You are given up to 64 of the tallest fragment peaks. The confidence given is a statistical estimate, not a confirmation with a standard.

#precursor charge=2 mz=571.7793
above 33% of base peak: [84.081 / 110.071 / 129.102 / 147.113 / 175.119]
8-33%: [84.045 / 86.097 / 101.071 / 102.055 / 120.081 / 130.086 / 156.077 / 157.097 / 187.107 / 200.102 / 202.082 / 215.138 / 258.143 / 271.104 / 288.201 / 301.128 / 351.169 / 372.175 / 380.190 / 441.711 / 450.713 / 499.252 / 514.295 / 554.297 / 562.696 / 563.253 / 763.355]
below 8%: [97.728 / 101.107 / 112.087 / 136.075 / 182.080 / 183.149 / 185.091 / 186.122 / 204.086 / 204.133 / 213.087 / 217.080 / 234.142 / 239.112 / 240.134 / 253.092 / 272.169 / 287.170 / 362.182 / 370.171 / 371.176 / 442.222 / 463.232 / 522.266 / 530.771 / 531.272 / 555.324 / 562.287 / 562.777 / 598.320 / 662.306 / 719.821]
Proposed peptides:
1. EIHTVPDM(ox)GK - 0.99
Mods: oxidation on M8
Error: +0.3 ppm
Matched intensity: 57%
Cleavages seen: 7 of 9
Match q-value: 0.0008
Protein: Serine/threonine-protein phosphatase 2A activator (Ptpa, P58389)
Location: 29-38
Organism: Mus musculus
Annotated peaks: 84.045 (imm. E-18), 84.081 (imm. K-17), 86.097 (imm. L/I), 101.107 (imm. K), 102.055 (a(1)), 110.071 (imm. H), 129.102 (y(1)-18), 130.086 (y(1)-17), 147.113 (y(1)), 186.122 (y(2)-18), 187.107 (y(2)-17), 204.133 (y(2)), 215.138 (a(2)), 287.170 (y(3)-64), 351.169 (y(3)), 362.182 (b(3)-18), 380.190 (b(3)), 441.711 (y(8)-18^2+), 450.713 (y(8)^2+), 463.232 (b(4)-18), 499.252 (y(5)-64), 562.287 (b(5)-18), 562.777 (precursor-18^2+), 563.253 (y(5)), 598.320 (y(6)-64), 662.306 (y(6)), 763.355 (y(7))

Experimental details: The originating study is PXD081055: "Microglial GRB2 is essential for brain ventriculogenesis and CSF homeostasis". Organism of origin: Mus musculus. Peptides were generated by digestion with trypsin. Fragmentation by HCD; spectra measured on Q Exactive Plus.